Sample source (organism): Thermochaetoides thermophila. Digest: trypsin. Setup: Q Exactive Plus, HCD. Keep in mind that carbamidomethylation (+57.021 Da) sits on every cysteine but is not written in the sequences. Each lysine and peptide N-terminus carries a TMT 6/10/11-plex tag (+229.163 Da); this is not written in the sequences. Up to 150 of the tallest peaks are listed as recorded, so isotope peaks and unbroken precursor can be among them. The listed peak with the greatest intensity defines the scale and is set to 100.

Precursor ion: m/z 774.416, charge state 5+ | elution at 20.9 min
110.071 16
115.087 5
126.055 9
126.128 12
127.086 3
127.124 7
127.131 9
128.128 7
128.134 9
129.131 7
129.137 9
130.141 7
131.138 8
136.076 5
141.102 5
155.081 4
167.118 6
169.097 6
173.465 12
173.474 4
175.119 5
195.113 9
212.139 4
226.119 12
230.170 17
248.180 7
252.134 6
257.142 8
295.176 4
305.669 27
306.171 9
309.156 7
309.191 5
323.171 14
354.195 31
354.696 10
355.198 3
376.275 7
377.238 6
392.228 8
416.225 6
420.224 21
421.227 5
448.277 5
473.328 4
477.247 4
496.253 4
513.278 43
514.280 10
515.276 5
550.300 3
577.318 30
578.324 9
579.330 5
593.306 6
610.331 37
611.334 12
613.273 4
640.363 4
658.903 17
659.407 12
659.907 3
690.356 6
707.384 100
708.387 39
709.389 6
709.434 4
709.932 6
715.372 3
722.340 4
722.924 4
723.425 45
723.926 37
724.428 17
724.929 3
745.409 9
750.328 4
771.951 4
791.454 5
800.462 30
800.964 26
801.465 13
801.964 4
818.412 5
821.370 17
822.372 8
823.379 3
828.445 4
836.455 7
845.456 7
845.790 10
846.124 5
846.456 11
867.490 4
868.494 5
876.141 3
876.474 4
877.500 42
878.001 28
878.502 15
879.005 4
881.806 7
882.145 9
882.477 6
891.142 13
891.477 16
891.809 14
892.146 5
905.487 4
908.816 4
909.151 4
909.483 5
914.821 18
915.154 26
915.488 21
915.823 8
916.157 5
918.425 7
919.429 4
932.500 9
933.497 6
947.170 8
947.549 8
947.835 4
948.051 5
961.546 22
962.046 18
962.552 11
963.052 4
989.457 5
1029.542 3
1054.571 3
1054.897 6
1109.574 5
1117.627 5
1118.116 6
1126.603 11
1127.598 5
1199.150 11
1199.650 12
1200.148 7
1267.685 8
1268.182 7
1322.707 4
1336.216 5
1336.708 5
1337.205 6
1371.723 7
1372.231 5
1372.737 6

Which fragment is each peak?
imm. H 110.071, reporter ion 126.128, PG-28 internal 127.086, reporter ion 127.124, reporter ion 127.131, reporter ion 128.128, reporter ion 128.134, reporter ion 129.131, reporter ion 129.137, reporter ion 130.141, reporter ion 131.138, imm. Y 136.076, PA-28 internal 141.102, PG internal 155.081, PP-28 internal 167.118, PA internal 169.097, y1 175.119, PP internal 195.113, PQ internal 226.119, cleaved tag 230.170, PGP internal 252.134, y5^2+ 257.142, y6^2+ 305.669, y6^2+ isotope 306.171, PGPG internal 309.156, PPQ internal 323.171, y7^2+ 354.195, y7^2+ isotope 354.696, y7^2+ 2nd isotope 355.198, b1 377.238, y4 416.225, PPPQ internal 420.224, PPPQ internal isotope 421.227, b2 448.277, PGPGPA internal 477.247, y5-17 496.253, y5 513.278, y5 isotope 514.280, y10^2+ 515.276, b3 577.318, b3 isotope 578.324, b3 2nd isotope 579.330, y6-17 593.306, y6 610.331, y6 isotope 611.334, PSQYH internal 613.273, b8^2+ 658.903, b8^2+ isotope 659.407, b8^2+ 2nd isotope 659.907, y7-17 690.356, y7 707.384, y7 isotope 708.387, y7 2nd isotope 709.389, b9^2+ 723.425, b9^2+ isotope 723.926, b9^2+ 2nd isotope 724.428, b9^2+ 3rd isotope 724.929, b5 745.409, PSQYHH internal 750.328, b10^2+ 771.951, b11-18^2+ 791.454, b11^2+ 800.462, b11^2+ isotope 800.964, b11^2+ 2nd isotope 801.465, b11^2+ 3rd isotope 801.964, y8-17 818.412, b6-18 828.445, b20^3+ 845.456, b20^3+ isotope 845.790, b20^3+ 2nd isotope 846.124, b6 846.456, b13-18^2+ 868.494, b13^2+ 877.500, b13^2+ isotope 878.001, b13^2+ 2nd isotope 878.502, b13^2+ 3rd isotope 879.005, b21^3+ 891.142, b21^3+ isotope 891.477, b21^3+ 2nd isotope 891.809, b21^3+ 3rd isotope 892.146, b22^3+ 914.821, b22^3+ isotope 915.154, b22^3+ 2nd isotope 915.488, b22^3+ 3rd isotope 915.823, y9 932.500, y9 isotope 933.497, b23^3+ 947.170, b15^2+ 961.546, b15^2+ isotope 962.046, b15^2+ 2nd isotope 962.552, b15^2+ 3rd isotope 963.052, y10 1029.542, y11-17 1109.574, b18^2+ 1117.627, y11 1126.603, y11 isotope 1127.598, b19^2+ 1199.150, b19^2+ isotope 1199.650, b19^2+ 2nd isotope 1200.148, b20^2+ 1267.685, b20^2+ isotope 1268.182, b21^2+ 1336.216, b21^2+ isotope 1336.708, b21^2+ 2nd isotope 1337.205, b22^2+ 1371.723, b22^2+ isotope 1372.231, b22^2+ 2nd isotope 1372.737

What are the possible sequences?
#1 FAEPATLKEPGPGPAPSQYHHAPPPQPPPGPSR | 0.99

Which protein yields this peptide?
Putative calcium ion binding protein (CTHT_0009800, G0S0F1, Chaetomium thermophilum), residues 15 to 47.

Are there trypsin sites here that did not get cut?
The count is 1, after K8.

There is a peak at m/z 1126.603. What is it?
m/z 1126.603 is y11: the last 11 residues (PPPQPPPGPSR), charge 1+.

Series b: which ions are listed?
b1, b2, b3, b5, b6, b8, b9, b10, b11, b13, b15, b18, b19, b20, b21, b22 and b23.